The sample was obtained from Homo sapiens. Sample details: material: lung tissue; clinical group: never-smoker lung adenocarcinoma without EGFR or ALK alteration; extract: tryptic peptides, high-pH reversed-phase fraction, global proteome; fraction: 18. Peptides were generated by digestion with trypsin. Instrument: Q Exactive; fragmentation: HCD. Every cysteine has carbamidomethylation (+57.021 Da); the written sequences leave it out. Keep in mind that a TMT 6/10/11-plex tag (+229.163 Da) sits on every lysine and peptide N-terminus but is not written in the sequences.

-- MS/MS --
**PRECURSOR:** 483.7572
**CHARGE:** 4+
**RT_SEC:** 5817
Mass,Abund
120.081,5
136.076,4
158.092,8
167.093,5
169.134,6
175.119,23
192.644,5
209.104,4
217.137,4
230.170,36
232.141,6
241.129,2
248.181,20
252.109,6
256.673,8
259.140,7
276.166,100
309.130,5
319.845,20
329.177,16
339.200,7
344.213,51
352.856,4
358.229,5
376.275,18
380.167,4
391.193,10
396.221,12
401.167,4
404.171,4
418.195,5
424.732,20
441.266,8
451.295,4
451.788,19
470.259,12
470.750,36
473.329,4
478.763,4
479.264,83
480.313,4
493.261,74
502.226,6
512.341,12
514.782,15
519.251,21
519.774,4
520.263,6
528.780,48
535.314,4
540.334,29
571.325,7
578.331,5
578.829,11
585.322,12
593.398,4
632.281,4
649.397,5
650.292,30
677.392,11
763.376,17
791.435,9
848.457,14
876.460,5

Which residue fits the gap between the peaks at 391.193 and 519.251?
The spacing of 128.058 matches glutamine (Q), whose residue mass is 128.059.

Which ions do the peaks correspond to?
y1-17 at 158.092, y1 at 175.119, internal HA at 209.104, intact tag at 230.170, internal HN at 252.109, y2-17 at 259.140, y2 at 276.166, internal HNG at 309.130, b7^3+ at 329.177, b4^2+ at 339.200, b1 at 344.213, b8^3+ at 352.856, internal NGHA at 380.167, y3 at 391.193, b5^2+ at 396.221, b6^2+ at 424.732, b2 at 441.266, b7^2+ at 493.261, y4-17 at 502.226, a3 at 512.341, y4 at 519.251, b8-18^2+ at 519.774, b8-17^2+ at 520.263, b8^2+ at 528.780, b3 at 540.334, b9^2+ at 585.322, y5-18 at 632.281, a4 at 649.397, y5 at 650.292, b4 at 677.392, y6 at 763.376, b5 at 791.435, b6 at 848.457, y7 at 876.460

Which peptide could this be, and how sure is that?
NPVHNGHALLMQDTR
Estimated confidence: high, 99%

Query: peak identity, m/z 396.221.
The peak at m/z 396.221 is the ion b5^2+, which here means the first 5 residues (NPVHN), charge 2+.

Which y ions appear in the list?
y1, y2, y3, y4, y5, y6 and y7.

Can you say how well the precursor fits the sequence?
Expected m/z 483.7572; deviation -0.1 ppm.